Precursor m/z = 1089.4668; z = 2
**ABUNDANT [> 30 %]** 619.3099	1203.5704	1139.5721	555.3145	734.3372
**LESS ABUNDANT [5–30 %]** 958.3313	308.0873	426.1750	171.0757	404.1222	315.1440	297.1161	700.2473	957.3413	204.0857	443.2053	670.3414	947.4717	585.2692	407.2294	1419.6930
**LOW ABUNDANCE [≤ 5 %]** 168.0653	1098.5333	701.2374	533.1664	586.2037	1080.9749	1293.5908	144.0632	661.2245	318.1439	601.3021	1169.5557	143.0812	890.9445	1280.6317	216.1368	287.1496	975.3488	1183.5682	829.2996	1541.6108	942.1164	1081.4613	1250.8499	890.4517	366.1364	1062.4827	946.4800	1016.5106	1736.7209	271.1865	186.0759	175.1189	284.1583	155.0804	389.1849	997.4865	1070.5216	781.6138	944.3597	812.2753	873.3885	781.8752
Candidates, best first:
1. QWQC(cam)DQEPC(cam)LVDPDM(ox)IK - 90%
Modified residues: carbamidomethylation on C4, carbamidomethylation on C9 and oxidation on M15; Formula: C91H140N24O32S3; Precursor error: -1.7 ppm; Backbone bonds with an ion: 7 of 16; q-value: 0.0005; Source protein: Tubulointerstitial nephritis antigen-like (TINAGL1, Q9GZM7); Position in protein: 132-148; Stretches of unproven order: Q1-W2, C4-E7, P8-C9, L10-V11, P13-D14, M15-K17
Peak assignments: 407.2294: y3; 619.3099: y5; 734.3372: y6; 946.4800: y8; 1203.5704: y10; 315.1440: b2; 443.2053: b3; 975.3488: b7; 555.3145: y5-CH4SO; 601.3021: y5-H2O; 670.3414: y6-CH4SO; 1139.5721: y10-CH4SO; 426.1750: b3-NH3; 586.2037: b4-NH3; 700.2473: b5-H2O; 701.2374: b5-NH3; 829.2996: b6-NH3; 957.3413: b7-H2O; 958.3313: b7-NH3; 1541.6108: b12-H2O; 287.1496: a2; 404.1222: internal-QC(cam)D; 533.1664: internal-C(cam)DQE; 585.2692: internal-PC(cam)LVD

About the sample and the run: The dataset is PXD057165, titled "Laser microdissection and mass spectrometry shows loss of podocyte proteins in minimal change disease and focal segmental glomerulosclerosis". Organism of origin: Homo sapiens. Sample details: material: kidney glomeruli (laser-microdissected, FFPE biopsy); clinical group: primary focal segmental glomerulosclerosis. Protease used: trypsin. The mass spectrometer was Q Exactive.